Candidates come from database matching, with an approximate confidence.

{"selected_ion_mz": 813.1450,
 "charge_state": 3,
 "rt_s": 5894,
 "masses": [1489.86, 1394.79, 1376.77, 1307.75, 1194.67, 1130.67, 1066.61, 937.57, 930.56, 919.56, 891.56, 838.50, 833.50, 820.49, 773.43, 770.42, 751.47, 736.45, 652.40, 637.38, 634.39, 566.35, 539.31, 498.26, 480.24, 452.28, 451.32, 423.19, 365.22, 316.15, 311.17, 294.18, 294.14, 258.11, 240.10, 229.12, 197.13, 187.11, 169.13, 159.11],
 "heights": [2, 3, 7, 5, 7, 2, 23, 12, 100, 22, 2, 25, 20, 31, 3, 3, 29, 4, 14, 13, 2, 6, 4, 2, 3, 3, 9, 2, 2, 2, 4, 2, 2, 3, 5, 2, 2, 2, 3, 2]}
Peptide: (tmtpro)-FSLVSVEQLSLPPVADK(tmtpro) (confidence 0.99)
Mods: a TMTpro tag on the N-terminus and a TMTpro tag on K17; Formula: C100[13C]14H187N21[15N]4O32; Error: +0.3 ppm; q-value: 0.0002; Source protein: Vacuolar protein sorting 13 homolog C (Vps13c, A0A8I5ZMR7); Observed mass: 2436.413 Da; Order not shown by the fragments: none
Annotated peaks:
ion	m/z
internal VS-CO	159.11
internal PV-CO	169.13
internal VS	187.11
internal PV	197.13
internal VE	229.12
internal EQ-H2O	240.10
internal EQ	258.11
internal PPV	294.18
internal SVE	316.15
internal PPVA	365.22
y1	451.32
b1	452.28
internal PPVAD	480.24
b2	539.31
y2	566.35
b3-H2O	634.39
y3	637.38
b3	652.40
y4	736.45
b4	751.47
b5-H2O	820.49
y5	833.50
b5	838.50
b6-H2O	919.56
y6	930.56
b6	937.57
b7	1066.61
y8	1130.67
b8	1194.67
b9	1307.75
b10-H2O	1376.77
b10	1394.79
b11-H2O	1489.86

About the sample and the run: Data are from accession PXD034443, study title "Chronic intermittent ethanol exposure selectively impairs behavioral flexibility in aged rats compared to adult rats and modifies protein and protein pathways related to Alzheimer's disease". Taxonomy: Rattus norvegicus. Recorded for this sample: material: hippocampus; time: aged (70 weeks old at start); tmt mix: ethanol gavage and water gavage rats; fraction: 14. Proteolysis was carried out with trypsin. Tandem mass spectra were obtained on Q Exactive HF.